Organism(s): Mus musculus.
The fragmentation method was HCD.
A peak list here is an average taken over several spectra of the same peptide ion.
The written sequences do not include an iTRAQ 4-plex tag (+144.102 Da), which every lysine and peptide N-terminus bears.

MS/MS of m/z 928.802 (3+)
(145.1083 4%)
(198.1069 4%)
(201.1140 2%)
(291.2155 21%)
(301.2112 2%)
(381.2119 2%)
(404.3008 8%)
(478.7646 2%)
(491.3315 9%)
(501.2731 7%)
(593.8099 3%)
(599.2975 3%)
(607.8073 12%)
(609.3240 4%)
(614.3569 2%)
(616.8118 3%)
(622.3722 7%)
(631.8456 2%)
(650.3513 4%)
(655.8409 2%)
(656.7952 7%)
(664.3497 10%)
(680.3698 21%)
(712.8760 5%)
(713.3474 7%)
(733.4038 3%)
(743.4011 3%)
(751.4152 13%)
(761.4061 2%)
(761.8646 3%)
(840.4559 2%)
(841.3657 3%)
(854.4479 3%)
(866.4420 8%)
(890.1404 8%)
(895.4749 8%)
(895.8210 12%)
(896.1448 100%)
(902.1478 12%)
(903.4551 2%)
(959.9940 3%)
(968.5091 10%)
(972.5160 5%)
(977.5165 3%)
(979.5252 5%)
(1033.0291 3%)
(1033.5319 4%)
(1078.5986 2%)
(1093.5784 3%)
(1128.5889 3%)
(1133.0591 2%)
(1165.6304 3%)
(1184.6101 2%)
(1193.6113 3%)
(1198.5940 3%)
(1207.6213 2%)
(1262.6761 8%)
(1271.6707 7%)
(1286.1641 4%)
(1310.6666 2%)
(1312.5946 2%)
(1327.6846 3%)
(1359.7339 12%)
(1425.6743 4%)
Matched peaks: 291.2155 is y1, 404.3008 is y2, 491.3315 is y3, 622.3722 is y4, 751.4152 is y5, 866.4420 is y6, 979.5252 is y7, 1078.5986 is y8, 1165.6304 is y9, 1262.6761 is y10, 631.8456 is y10^2+, 1359.7339 is y11, 680.3698 is y11^2+, 972.5160 is y16^2+, 1093.5784 is y18^2+, 301.2112 is b1, 841.3657 is b5, 1312.5946 is b9, 656.7952 is b9^2+, 1425.6743 is b10, 713.3474 is b10^2+, 761.8646 is b11^2+, 959.9940 is b15^2+, 733.4038 is y5-18, 1193.6113 is y20-98^2+, 501.2731 is b3-98, 614.3569 is b4-98, 743.4011 is b5-98, 478.7646 is b7-98^2+, 607.8073 is b9-98^2+, 1327.6846 is b10-98, 664.3497 is b10-98^2+, 712.8760 is b11-98^2+, 761.4061 is b12-98^2+, 854.4479 is b14-98^2+, 968.5091 is b16-98^2+, 1033.0291 is b17-98^2+, 1198.5940 is b20-98^2+, 896.1448 is prec-98^3+, 381.2119 is internal PPSV, 609.3240 is internal PPSVLD, 145.1083 is cleaved tag, 1033.5319 is b17-98^2+ iso1
Peptide matches: {"RMS[+79.9663]LEGREELPPSVLDEMSLK": 0.99}
Modifications: phosphorylation on S3
Formula: C110[13C]6H199N30[15N]2O40PS2
Theoretical neutral mass: 2783.3842 Da
Explained intensity: 79%
Protein: Caspase-8 (Casp8, O89110)
Protein positions: 186-206
Protein's organism: Mus musculus
Order taken from the database: M2-S3, L4-E5, G6-E9